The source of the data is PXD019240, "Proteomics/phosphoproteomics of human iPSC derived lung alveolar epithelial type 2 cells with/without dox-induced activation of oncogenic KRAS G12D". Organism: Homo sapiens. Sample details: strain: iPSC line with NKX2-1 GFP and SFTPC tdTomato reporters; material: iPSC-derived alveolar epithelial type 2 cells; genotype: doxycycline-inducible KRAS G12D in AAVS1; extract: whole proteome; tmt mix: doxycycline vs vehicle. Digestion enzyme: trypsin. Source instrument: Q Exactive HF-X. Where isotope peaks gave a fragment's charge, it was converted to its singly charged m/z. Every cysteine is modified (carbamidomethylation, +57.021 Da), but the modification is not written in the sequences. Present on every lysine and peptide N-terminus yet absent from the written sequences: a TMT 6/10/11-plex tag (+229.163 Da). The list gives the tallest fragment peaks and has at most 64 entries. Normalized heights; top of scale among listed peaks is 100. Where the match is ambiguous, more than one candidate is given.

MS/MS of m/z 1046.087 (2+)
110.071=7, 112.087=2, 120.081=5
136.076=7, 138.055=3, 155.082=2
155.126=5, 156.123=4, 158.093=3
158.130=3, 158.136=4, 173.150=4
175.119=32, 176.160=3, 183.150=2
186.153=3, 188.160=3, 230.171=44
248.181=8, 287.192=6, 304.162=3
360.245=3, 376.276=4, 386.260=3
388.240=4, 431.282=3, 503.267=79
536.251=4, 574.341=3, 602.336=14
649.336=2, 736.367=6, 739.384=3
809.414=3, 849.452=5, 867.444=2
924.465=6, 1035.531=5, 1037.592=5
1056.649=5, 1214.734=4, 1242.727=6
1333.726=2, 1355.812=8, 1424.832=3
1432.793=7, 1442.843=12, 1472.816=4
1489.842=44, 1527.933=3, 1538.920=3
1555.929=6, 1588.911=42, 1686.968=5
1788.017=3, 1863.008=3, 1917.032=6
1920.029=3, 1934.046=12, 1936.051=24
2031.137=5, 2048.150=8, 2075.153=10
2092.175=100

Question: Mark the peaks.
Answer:
- 175.119: y1 +R
- 304.162: y2 +E
- 536.251: y4 +MT
- 649.336: y5 +I
- 736.367: y6 +S
- 849.452: y7 +I
- 1035.531: y8 +W
- 1489.842: y10 +PK
- 1588.911: y11 +V
- 287.192: b1 +G
- 388.240: b2 +T
- 503.267: b3 +D
- 602.336: b4 +V
- 1056.649: b6 +PK
- 1242.727: b7 +W
- 1355.812: b8 +I
- 1442.843: b9 +S
- 1555.929: b10 +I
- 1686.968: b11 +M
- 1788.017: b12 +T
- 158.093: y1-17
- 1472.816: y10-17
- 1424.832: b9-18
- 360.245: a2
- 574.341: a4
- 1214.734: a7
- 1527.933: a10
- 112.087: immonium R-17
- 230.171: whole tag

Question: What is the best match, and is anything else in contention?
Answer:
1. GTDVPKWISIMTER - very high

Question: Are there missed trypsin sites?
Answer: 1 found, after K6.

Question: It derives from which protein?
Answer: Annexin A2 (ANXA2, P07355), residues 207 to 220 (other genes whose proteins hold it: 1).

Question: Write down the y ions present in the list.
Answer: y1, y2, y4, y5, y6, y7, y8, y10 and y11.